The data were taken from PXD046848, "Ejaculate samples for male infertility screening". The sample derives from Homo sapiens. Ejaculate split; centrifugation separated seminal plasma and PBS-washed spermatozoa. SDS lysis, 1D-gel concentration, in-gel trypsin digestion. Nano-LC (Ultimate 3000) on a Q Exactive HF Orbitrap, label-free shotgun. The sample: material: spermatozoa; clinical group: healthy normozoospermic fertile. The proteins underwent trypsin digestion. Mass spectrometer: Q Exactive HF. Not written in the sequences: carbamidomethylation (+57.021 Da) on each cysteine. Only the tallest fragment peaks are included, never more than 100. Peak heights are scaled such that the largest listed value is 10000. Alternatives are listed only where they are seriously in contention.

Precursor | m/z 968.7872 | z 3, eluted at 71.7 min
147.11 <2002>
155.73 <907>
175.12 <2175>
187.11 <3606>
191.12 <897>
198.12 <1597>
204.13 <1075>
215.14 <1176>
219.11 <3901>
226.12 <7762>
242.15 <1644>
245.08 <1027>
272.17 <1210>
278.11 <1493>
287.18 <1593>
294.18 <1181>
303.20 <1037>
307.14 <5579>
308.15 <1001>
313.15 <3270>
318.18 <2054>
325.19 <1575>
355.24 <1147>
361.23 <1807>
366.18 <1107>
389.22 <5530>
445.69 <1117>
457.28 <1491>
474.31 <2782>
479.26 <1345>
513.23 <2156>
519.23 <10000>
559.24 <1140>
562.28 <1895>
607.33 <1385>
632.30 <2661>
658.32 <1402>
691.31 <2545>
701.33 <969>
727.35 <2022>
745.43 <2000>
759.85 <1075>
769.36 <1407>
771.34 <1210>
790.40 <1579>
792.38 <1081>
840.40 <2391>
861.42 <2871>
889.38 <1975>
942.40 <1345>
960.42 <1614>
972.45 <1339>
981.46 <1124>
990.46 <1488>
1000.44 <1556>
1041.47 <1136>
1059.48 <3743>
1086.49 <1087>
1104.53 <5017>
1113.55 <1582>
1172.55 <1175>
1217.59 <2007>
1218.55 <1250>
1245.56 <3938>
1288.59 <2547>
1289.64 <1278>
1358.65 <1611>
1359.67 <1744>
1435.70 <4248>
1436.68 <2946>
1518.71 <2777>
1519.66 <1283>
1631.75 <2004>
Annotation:
* 147.11 = y(1)
* 187.11 = a(2)
* 307.14 = y(2)
* 308.15 = y(5)-NH3++
* 313.15 = internal PQS
* 325.19 = internal VPQ
* 513.23 = internal PQSAE
* 519.23 = y(4)
* 632.30 = y(5)
* 759.85 = y(13)++
* 769.36 = y(6)
* 840.40 = y(7)
* 1245.56 = y(11)
* 1288.59 = y(24)-NH3++
* 1358.65 = y(12)
* 1518.71 = y(13)
* 1631.75 = y(14)
Putative peptide: DVPQSAEGGFDAVICLGNSFAHLPDCK (prob. 0.90)
Modifications: only the fixed ones; Formula: C125H190N34O42S2; Monoisotopic mass: 2903.3218 Da; Mass error: +6.2 ppm; Explained intensity: 32%; Backbone bonds with an ion: 10 of 26; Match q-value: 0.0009; Residues the ladder does not order: D1-V13, G17-F20, P24-D25